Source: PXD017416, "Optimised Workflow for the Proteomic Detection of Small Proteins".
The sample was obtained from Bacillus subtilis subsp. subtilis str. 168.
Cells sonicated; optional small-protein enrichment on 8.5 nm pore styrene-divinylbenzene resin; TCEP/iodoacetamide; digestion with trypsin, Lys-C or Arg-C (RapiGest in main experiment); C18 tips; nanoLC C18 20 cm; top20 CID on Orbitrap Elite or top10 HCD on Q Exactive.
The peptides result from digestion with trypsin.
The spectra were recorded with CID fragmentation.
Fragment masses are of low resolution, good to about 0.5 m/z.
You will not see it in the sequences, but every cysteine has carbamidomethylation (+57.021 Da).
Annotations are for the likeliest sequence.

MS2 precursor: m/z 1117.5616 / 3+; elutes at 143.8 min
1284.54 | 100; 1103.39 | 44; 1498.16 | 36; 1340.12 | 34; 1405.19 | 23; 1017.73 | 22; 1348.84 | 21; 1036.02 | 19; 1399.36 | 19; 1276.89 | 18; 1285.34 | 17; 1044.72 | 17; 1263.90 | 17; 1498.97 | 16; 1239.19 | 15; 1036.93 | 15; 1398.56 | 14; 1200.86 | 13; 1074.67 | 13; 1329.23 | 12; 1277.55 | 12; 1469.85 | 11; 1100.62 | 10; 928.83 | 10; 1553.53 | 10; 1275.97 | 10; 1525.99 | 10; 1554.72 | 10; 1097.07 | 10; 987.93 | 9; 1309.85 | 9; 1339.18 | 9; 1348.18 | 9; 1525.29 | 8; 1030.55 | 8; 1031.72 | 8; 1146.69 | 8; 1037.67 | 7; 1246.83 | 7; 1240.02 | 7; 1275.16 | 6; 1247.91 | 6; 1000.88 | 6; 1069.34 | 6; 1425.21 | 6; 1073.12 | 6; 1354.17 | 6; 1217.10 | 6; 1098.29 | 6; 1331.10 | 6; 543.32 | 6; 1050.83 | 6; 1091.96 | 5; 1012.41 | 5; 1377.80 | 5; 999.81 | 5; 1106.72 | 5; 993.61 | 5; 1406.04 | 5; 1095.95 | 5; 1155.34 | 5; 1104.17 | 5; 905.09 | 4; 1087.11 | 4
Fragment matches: 543.32 is b5+, 928.83 is y15++, 987.93 is b18++, 1044.72 is b19++, 1100.62 is y9+, 1275.16 is y22-H2O++, 1277.55 is b23-H2O++, 1284.54 is y22++, 1339.18 is y23-H2O++, 1348.18 is y23++, 1405.19 is y24++, 1498.16 is y26++, 1553.53 is b27++
Leading candidate: (carb)-SLLGEIQPLEGSVERGEHIYTGYFEQEVK
Estimated confidence: 30%